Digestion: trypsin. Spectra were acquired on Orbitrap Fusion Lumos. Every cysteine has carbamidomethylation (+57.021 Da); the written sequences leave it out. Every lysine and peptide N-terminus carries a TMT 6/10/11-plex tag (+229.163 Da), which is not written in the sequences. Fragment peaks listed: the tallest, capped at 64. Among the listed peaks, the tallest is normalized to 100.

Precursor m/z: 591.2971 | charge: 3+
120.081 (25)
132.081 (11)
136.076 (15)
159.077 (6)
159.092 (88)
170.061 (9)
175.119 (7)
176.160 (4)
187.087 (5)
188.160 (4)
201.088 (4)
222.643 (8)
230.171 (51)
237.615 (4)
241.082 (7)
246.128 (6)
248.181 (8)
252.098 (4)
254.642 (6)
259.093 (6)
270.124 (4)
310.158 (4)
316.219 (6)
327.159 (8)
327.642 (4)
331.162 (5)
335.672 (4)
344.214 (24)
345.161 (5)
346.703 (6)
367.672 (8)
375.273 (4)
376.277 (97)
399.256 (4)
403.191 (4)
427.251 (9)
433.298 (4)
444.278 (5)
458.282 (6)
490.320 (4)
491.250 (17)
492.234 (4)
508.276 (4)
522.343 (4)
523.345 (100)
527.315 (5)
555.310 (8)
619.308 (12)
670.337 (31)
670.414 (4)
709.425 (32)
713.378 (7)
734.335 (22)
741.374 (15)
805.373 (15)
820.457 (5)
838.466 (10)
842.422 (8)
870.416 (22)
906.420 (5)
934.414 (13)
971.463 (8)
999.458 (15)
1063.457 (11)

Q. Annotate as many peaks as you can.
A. 376.277 (y1 +K); 523.345 (y2 +F); 709.425 (y3 +W); 838.466 (y4 +E); 344.214 (b1 +N); 491.250 (b2 +M(ox)); 619.308 (b3 +Q); 734.335 (b4 +N(deam)); 805.373 (b5 +A); 934.414 (b6 +E); 1063.457 (b7 +E); 346.703 (y3-17^2); 820.457 (y4-18); 427.251 (b2-64); 555.310 (b3-64); 670.337 (b4-64); 741.374 (b5-64); 870.416 (b6-64); 999.458 (b7-64); 316.219 (a1); 906.420 (a6); 201.088 (int(AE)); 241.082 (int(EE-18)); 259.093 (int(EE)); 120.081 (immonium F); 159.092 (immonium W); 230.171 (whole tag)

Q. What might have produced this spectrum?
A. NM(ox)QN(deam)AEEWFK (99%)

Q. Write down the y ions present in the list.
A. y1, y2, y3 and y4.